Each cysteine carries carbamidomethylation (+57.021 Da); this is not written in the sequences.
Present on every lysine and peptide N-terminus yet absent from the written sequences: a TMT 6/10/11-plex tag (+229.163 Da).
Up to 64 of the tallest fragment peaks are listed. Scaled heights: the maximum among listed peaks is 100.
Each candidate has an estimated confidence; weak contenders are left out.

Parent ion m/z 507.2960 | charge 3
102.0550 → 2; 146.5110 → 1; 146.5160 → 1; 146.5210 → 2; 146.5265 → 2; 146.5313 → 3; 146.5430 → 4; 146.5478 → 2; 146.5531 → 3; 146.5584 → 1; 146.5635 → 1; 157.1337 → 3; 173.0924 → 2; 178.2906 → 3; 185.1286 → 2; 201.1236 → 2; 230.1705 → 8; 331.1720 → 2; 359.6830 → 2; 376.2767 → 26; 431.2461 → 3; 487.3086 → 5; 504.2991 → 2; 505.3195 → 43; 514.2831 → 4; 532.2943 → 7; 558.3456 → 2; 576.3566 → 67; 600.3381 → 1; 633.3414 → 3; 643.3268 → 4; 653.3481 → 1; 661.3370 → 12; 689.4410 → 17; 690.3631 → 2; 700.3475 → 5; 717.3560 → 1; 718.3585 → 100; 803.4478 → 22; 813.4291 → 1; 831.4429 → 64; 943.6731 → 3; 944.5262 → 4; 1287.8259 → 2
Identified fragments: 376.28 [y1]; 505.32 [y2]; 576.36 [y3]; 689.44 [y4]; 431.25 [b3]; 532.29 [b4]; 661.34 [b5]; 718.36 [b6]; 831.44 [b7]; 944.53 [b8]; 487.31 [y2-H2O]; 558.35 [y3-H2O]; 514.28 [b4-H2O]; 643.33 [b5-H2O]; 700.35 [b6-H2O]; 813.43 [b7-H2O]; 504.30 [a4]; 633.34 [a5]; 690.36 [a6]; 803.45 [a7]; 157.13 [internal-LA-CO]; 185.13 [internal-LA]; 102.06 [immonium E]; 230.17 [tag ion]
Rank 1: SGGTEGLLAEK [almost certain]
Chemical formula: C60[13C]8H116N14[15N]2O22
Precursor mass error: +0.2 ppm
Matched intensity: 91%
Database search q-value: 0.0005
From protein: Signal recognition particle subunit SRP68 (Srp68, Q8BMA6)
Neutral mass: 1518.866 Da
Order taken from the database: S1-G3

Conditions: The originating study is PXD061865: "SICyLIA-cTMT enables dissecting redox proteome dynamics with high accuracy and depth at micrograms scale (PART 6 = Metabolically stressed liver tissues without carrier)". Species sampled: Mus musculus. Sample conditions: strain: C57BL/6J background; material: liver; tmt channels: wild type and ob/ob mouse livers. The peptides come from proteins digested with trypsin. Instrument of acquisition: Orbitrap Fusion Lumos. The peak lists were processed by MaxQuant, which moves fragments of known charge to their 1+ m/z.